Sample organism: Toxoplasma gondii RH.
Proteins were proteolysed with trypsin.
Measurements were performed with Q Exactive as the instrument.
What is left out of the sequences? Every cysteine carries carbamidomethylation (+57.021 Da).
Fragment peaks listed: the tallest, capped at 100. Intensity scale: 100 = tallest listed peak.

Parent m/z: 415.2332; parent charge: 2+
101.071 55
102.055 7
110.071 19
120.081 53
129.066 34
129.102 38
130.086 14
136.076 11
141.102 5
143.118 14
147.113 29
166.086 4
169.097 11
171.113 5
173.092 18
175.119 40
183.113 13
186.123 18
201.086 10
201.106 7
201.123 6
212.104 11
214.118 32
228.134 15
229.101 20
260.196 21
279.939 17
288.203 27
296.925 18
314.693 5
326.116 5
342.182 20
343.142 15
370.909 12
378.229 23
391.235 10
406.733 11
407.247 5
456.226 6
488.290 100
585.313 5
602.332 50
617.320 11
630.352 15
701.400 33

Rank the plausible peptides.
GAVNPMLK [0.99]

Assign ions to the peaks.
488.29 y4
101.07 a2
602.33 y5
129.10 y1-18
129.07 b2
701.40 y6
214.12 internal-VN
147.11 y1
260.20 y2
229.10 internal-PM
342.18 internal-PML
186.12 internal-VN-28
343.14 internal-NPM
228.13 b3
143.12 internal-AV-28
130.09 y1-17
212.10 internal-NP
391.24 y3
201.11 internal-PM-28
456.23 internal-NPML
171.11 internal-AV

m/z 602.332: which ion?
m/z 602.332 is labelled y5, which refers to the last 5 residues (NPMLK), charge 1+.

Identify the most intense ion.
It is y4 at m/z 488.290: the last 4 residues (PMLK), charge 1+.